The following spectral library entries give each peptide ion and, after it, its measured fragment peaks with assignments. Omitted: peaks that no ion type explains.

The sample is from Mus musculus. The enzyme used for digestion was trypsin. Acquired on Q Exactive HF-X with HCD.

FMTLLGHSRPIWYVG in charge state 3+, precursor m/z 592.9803
136.076 100 Y immonium
159.091 37 W immonium
175.107 30 y2
251.121 68 a2
279.116 23 b2
362.152 12 b3-H2O
380.162 20 b3
475.238 10 b4-H2O
522.278 12 b9++
627.344 35 b11++
711.374 10 b12-H2O++
720.383 49 b12++
801.917 27 b13++
869.441 8 b8-H2O
977.520 8 y8
1043.534 7 b9
1171.595 9 y10
1253.676 8 b11
Probability: 99%